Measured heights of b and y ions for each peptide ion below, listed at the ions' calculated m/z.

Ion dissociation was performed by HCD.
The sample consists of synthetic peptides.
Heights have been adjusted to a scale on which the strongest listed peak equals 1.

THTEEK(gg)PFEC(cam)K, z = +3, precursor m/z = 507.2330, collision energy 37
147.113	0.120 y1
239.114	1.000 b2
307.143	0.750 y2
340.162	0.250 b3
340.657	0.300 y5++
420.696	0.020 b6++
436.186	0.250 y3
461.726	0.010 y6++
469.204	0.180 b4
583.254	0.380 y4
598.247	0.250 b5
680.307	0.870 y5
840.385	0.030 b6

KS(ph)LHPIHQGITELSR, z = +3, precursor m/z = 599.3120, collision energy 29
175.119	0.190 y1
375.235	0.180 y3
447.223	0.140 b7++
452.248	0.160 y8++
504.278	0.230 y4
511.253	0.170 b8++
520.778	0.950 y9++
546.244	0.060 b4
577.320	0.070 y10++
596.305	0.070 b10++
605.325	0.690 y5
625.846	0.940 y11++
694.376	0.320 y12++
718.409	0.270 y6
750.918	0.350 y13++
756.380	0.080 b6
775.431	1.000 y7
834.417	0.080 y14++
893.439	0.070 b7
903.489	0.550 y8
1040.548	0.120 y9
1250.685	0.290 y11

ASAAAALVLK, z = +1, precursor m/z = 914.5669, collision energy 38
147.113	0.286 y1
159.076	0.071 b2
230.114	0.357 b3
260.197	0.357 y2
301.151	0.571 b4
359.265	0.214 y3
372.188	1.000 b5
443.225	0.857 b6
472.349	0.163 y4
543.386	0.082 y5
556.309	0.265 b7

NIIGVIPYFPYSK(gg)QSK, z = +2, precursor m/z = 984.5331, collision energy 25
228.134	0.120 b2
341.218	0.080 b3
398.240	0.140 b4
497.308	0.380 b5
610.392	0.190 b6
679.841	0.090 y10++
691.373	0.010 y5
736.383	0.060 y11++
814.428	0.010 y13++
870.970	0.060 y14++
951.489	0.120 y7
1017.577	0.020 b9
1098.558	0.050 y8
1261.621	0.030 y9
1358.674	1.000 y10
1471.758	0.160 y11
1570.826	0.020 y12
1627.848	0.070 y13
1740.932	0.020 y14

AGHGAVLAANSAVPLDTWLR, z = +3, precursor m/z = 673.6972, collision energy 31
175.119	0.050 y1
266.125	0.020 b3
288.203	0.010 y2
323.146	0.010 b4
339.190	0.070 b8++
374.709	0.090 b9++
394.183	0.040 b5
431.730	0.150 b10++
450.751	0.540 y7++
474.282	0.020 y3
475.246	0.340 b11++
493.252	0.140 b6
500.285	0.040 y8++
510.765	0.040 b12++
575.330	0.130 y4
606.336	0.120 b7
677.373	0.170 b8
690.357	0.120 y5
748.410	0.160 b9
803.441	0.070 y6
862.453	0.040 b10
900.494	1.000 y7
949.485	0.030 b11
999.562	0.100 y8
1020.522	0.080 b12
1070.599	0.040 y9
1119.591	0.050 b13
1157.631	0.010 y10

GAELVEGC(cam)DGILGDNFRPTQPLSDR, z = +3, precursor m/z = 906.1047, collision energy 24
129.066	0.078 b2
175.119	0.033 y1
258.108	0.278 b3
371.193	0.300 b4
470.261	0.211 b5
535.291	0.011 y9++
587.315	0.011 y5
599.304	0.100 b6
656.325	0.022 b7
665.847	0.056 y11++
723.360	0.022 y12++
751.871	0.178 y13++
808.413	0.167 y14++
816.356	0.011 b8
864.955	0.022 y15++
893.466	0.200 y16++
913.474	0.022 y8
931.383	0.011 b9
950.979	0.122 y17++
1030.995	0.156 y18++
1059.505	0.767 y19++
1101.488	0.022 b11
1124.027	1.000 y20++
1173.561	0.422 y21++
1214.572	0.022 b12
1230.103	0.056 y22++

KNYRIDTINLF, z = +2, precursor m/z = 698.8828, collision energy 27
166.086	0.130 y1
279.170	0.180 y2
393.213	0.030 y3
395.714	0.040 b6++
446.238	0.050 b7++
502.780	0.130 b8++
559.801	1.000 b9++
562.310	0.030 b4
607.345	0.070 y5
616.343	0.600 b10++
675.394	0.040 b5
790.421	0.120 b6
891.468	0.090 b7
1004.552	0.280 b8
1118.595	0.430 b9
1154.620	0.040 y9
1231.679	0.050 b10
1268.663	0.110 y10

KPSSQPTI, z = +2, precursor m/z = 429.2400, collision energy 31
132.102	0.320 y1
226.155	0.090 b2
233.150	0.160 y2
264.642	0.080 b5++
313.187	0.050 b3
330.202	0.200 y3
363.693	0.100 b7++
528.278	1.000 b5
625.330	0.050 b6
726.378	0.260 b7

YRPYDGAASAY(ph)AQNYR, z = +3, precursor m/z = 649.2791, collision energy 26
175.119	0.120 y1
290.648	0.010 b4++
320.172	0.110 b2
326.164	0.020 y5++
338.182	0.170 y2
376.672	0.080 b6++
412.190	0.350 b7++
447.709	0.410 b8++
452.225	0.450 y3
483.197	0.540 y7++
491.225	0.310 b9++
526.714	0.840 y8++
562.232	0.150 y9++
580.288	0.560 b4
648.258	0.180 b11++
651.321	0.940 y5
683.777	0.070 y12++
695.315	0.160 b5
747.806	0.020 b13++
752.336	0.300 b6
804.828	0.070 b14++
813.833	0.020 y14++
823.373	1.000 b7
965.388	0.600 y7
981.442	0.340 b9
1052.420	0.670 y8
1123.457	0.120 y9
1295.509	0.050 b11

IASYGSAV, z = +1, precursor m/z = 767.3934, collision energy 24
185.128	0.030 b2
272.160	0.090 b3
276.155	0.030 y3
333.177	0.080 y4
435.224	0.160 b4
492.245	0.240 b5
496.240	0.520 y5
579.277	0.320 b6
583.272	0.570 y6
650.314	1.000 b7
654.309	0.060 y7